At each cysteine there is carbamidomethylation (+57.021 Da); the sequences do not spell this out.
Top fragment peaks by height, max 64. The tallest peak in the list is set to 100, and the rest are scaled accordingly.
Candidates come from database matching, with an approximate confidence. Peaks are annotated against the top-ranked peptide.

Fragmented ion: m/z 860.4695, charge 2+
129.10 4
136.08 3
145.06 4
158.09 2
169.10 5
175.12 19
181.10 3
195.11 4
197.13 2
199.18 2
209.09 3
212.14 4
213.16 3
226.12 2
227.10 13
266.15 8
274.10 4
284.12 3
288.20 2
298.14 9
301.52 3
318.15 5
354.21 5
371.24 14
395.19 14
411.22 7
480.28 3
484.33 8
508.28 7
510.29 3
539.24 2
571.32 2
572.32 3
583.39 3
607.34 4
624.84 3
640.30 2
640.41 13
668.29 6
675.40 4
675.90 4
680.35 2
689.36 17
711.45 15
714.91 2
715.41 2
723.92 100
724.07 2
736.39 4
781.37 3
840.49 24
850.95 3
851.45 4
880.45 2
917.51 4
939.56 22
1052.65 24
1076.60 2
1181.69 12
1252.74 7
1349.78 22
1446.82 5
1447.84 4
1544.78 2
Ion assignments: y1 175.12 | y3 371.24 | y4 484.33 | y5 583.39 | y6 640.41 | y7 711.45 | y8 840.49 | y9 939.56 | y10 1052.65 | y11 1181.69 | y12 1252.74 | y13 1349.78 | y13^2 675.40 | y14^2 723.92 | b2 145.06 | b3 274.10 | b6 539.24 | b7 668.29 | b8 781.37 | b9 880.45 | y1-NH3 158.09 | y3-NH3 354.21 | y14-H2O^2 714.91 | y14-NH3^2 715.41 | int(PA) 169.10 | int(PP) 195.11 | int(PV) 197.13 | int(EP-H2O) 209.09 | int(LV) 213.16 | int(EP) 227.10 | int(PPA) 266.15 | int(GEP) 284.12 | int(PAE) 298.14 | int(EPPA) 395.19 | int(PAEL) 411.22 | int(PPAEL) 508.28 | int(PAELV) 510.29 | int(PPAELV) 607.34 | y13^2 M+1 675.90
First choice: SGEPPAELVEAGVLPVR
Reliability: very high, 99%
Chemical formula: C76H126N20O25
Error: +2.4 ppm
Explained intensity: 81%
Observed mass: 1718.924 Da
Residues whose order the peaks leave open: S1-G2, P15-V16

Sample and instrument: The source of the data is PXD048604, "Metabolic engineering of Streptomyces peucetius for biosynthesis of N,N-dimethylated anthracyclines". The sample originates from Streptomyces peucetius subsp. caesius. Proteolysis: trypsin. Peptides were fragmented with HCD and the spectra were recorded on Q Exactive HF.